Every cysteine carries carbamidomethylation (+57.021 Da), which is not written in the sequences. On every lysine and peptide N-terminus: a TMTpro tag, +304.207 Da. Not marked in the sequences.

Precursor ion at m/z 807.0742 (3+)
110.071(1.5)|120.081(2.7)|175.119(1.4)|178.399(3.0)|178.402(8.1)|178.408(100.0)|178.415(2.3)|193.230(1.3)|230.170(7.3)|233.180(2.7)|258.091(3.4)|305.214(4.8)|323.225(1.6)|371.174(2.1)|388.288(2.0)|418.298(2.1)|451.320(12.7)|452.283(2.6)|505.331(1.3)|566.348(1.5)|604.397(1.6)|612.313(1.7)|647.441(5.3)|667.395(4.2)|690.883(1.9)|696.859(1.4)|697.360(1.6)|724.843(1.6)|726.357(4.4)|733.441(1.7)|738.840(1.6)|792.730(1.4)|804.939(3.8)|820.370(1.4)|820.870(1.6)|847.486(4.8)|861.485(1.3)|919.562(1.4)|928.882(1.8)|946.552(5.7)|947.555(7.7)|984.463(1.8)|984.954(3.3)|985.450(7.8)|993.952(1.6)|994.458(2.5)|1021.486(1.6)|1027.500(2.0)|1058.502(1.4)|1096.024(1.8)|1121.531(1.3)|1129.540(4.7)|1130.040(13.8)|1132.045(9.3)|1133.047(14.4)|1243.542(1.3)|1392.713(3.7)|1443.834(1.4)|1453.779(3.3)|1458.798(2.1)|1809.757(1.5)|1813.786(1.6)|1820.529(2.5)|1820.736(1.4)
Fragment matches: nothing assigned
Match: unknown
Neutral mass: 2418.201 Da

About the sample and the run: Species of origin: Homo sapiens. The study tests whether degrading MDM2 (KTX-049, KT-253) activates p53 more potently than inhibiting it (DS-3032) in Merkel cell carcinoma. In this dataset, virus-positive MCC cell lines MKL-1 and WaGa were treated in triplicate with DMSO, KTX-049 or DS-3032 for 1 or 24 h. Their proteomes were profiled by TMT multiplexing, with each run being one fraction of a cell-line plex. The peptides come from proteins digested with trypsin. Instrument used: Orbitrap Fusion Lumos. Fragmentation used: HCD.